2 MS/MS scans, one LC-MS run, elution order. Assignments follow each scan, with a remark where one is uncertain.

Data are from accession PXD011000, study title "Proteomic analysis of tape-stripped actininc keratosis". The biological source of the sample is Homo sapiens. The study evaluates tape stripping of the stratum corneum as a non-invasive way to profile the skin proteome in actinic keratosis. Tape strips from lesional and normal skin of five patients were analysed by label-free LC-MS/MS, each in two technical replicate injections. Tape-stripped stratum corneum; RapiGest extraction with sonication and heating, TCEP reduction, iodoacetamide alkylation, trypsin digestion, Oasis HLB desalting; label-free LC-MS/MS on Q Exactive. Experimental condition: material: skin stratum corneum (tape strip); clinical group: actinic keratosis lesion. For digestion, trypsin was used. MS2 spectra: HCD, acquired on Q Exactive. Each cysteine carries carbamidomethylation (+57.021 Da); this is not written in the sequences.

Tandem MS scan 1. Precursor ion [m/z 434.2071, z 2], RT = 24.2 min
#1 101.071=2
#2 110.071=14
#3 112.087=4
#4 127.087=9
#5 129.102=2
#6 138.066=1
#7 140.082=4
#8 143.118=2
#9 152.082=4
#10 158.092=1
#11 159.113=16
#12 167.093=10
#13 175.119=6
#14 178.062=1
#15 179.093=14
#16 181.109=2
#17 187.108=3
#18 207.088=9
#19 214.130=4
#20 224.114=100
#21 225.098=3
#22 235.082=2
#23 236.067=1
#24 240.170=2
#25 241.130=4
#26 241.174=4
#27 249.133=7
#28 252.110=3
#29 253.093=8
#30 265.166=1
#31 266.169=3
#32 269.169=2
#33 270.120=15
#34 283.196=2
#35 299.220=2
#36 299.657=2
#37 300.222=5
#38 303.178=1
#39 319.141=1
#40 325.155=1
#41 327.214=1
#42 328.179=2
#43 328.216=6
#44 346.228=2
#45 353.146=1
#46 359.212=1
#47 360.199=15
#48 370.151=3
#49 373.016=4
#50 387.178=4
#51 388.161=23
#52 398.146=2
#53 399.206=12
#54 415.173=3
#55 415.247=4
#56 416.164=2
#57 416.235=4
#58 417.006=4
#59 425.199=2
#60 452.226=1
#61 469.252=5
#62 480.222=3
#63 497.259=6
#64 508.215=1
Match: (pyro)-QGTTHGQR
Posterior probability: 80%
Peaks accounted for: imm(Q) 101.071, imm(H) 110.071, imm(R-NH3) 112.087, y1-NH3 158.092, y1 175.119, y4 2+ 249.133, y5 2+ 299.657, y2 303.178, b4-H2O 353.146, y3 360.199, prec-H2O 2+ 425.199, a5 480.222, y4 497.259, b5 508.215

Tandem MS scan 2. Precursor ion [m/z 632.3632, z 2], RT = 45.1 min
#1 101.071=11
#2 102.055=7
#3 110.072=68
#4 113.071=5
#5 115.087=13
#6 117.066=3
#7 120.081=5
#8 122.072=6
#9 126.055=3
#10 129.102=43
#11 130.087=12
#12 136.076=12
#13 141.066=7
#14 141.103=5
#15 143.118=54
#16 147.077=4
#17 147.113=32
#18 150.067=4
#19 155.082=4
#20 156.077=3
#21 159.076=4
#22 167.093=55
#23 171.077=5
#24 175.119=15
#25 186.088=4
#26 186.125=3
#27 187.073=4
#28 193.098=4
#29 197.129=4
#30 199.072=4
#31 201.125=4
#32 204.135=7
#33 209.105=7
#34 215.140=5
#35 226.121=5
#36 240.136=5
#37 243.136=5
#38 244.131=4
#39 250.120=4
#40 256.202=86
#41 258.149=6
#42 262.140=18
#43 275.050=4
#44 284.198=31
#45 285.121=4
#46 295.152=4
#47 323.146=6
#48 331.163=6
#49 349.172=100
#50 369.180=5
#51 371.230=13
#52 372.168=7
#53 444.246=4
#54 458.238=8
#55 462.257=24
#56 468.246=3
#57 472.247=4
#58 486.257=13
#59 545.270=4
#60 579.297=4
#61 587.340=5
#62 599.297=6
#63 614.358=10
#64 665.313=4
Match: unknown